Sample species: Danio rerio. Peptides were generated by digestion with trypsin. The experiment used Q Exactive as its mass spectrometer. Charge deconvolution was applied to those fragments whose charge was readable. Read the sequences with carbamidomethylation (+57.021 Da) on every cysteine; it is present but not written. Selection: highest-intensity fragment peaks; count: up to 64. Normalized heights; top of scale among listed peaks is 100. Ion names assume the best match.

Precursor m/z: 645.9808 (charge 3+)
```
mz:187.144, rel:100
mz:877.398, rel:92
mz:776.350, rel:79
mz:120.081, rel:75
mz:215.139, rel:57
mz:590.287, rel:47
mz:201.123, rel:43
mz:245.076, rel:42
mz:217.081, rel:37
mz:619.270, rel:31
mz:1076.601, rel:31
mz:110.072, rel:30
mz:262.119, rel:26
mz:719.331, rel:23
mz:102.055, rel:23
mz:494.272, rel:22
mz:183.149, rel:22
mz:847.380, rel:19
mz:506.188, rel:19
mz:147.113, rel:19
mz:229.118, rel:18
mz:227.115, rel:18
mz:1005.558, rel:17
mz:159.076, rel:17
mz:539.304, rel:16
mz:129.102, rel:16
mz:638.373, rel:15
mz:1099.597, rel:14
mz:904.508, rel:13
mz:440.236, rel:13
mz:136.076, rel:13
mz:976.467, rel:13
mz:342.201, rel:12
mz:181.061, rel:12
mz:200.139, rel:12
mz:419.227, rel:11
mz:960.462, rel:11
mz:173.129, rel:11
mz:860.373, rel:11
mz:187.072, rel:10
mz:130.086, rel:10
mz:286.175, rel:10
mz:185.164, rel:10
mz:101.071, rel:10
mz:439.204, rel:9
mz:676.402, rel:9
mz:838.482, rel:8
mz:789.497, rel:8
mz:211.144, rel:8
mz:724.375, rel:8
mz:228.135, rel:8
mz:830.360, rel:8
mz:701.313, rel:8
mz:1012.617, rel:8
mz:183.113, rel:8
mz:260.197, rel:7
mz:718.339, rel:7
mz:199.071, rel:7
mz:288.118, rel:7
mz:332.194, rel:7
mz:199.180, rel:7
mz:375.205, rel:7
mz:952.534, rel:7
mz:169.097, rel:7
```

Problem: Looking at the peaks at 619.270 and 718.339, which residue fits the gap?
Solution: Observed 99.069, residue mass 99.068, matched to valine (V).

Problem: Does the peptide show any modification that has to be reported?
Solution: No, none to report.

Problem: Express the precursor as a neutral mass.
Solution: It is 1934.921 Da, since (m/z − 1.00728) × 3 gives that value.

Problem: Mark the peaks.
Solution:
y1 +K: 147.113
y3 +NA: 332.194
y4 +S: 419.227
y6 +GN: 590.287
y7 +E: 719.331
y8 +G: 776.350
y9 +T: 877.398
y9^2: 439.204
y10 +V: 976.467
b2 +DE: 245.076
b4 +FN: 506.188
b5 +I: 619.270
b6 +V: 718.339
b7 +E: 847.380
b8 +L: 960.462
y1-H2O: 129.102
y1-NH3: 130.086
y2-H2O: 200.139
y2-NH3: 201.123
y9-NH3: 860.373
b6-NH3: 701.313
b7-NH3: 830.360
a2: 217.081
int(TG): 159.076
int(GE): 187.072
int(NI): 228.135
int(VE): 229.118
int(FN): 262.119
int(TGE): 288.118
int(IVE): 342.201
int(FNI): 375.205
Imm-E: 102.055
Imm-F: 120.081

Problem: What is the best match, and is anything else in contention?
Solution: DEFNIVELVTGEGNSNAK
Match probability: 0.99